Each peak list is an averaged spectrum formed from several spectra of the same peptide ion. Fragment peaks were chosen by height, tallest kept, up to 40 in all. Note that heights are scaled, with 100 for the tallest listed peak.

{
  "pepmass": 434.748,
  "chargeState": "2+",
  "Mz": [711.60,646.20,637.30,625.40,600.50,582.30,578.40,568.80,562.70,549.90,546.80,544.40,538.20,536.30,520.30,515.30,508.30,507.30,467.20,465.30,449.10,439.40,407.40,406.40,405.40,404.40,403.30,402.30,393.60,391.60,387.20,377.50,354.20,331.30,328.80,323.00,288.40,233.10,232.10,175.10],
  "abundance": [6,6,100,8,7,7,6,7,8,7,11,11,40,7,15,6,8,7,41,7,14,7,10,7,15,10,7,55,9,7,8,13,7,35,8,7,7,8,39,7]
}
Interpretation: E(-18.01)ELLAVGR
Probability correct: 99%
Theoretical neutral mass: 867.4814 Da | Cleavages seen: 5 of 7 | Protein: 5-methyltetrahydropteroyltriglutamate--homocysteine methyltransferase (metE, P25665) | Position in protein: 34-41 | Organism: Escherichia coli | Residues whose order the peaks leave open: E1-L3
What each peak is: 175.10 [y1], 232.10 [y2], 331.30 [y3], 354.20 [b3], 402.30 [y4], 403.30 [y4 13C], 467.20 [b4], 515.30 [y5], 520.30 [b5-H2O], 538.20 [b5], 637.30 [b6]

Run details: Sample origin: Escherichia coli. MS/MS fragmentation: CID. MS2 resolution: low (0.5 m/z tolerance).